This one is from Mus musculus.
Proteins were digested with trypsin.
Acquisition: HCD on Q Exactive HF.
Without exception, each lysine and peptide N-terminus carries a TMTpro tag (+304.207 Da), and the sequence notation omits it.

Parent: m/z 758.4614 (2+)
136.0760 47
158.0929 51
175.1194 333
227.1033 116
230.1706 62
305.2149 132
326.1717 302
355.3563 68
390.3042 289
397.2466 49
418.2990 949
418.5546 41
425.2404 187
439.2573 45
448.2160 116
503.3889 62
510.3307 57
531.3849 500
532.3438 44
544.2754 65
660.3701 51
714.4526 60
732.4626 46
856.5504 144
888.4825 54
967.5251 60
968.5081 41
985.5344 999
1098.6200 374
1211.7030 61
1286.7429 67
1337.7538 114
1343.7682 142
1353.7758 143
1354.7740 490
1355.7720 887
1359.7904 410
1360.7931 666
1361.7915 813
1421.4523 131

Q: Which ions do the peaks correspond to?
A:
158.0929 y1-NH3
175.1194 y1
227.1033 PE internal
305.2149 whole tag
326.1717 PEV internal
390.3042 a1
418.2990 b1
425.2404 PEVV internal
439.2573 IPEV internal
448.2160 y4
503.3889 a2
531.3849 b2
544.2754 y5-NH3
660.3701 y6
856.5504 b5
888.4825 y8
967.5251 y9-H2O
968.5081 y9-NH3
985.5344 y9
1098.6200 y10

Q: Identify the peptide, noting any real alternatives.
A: LIPEVVLSGER
Certainty: 0.99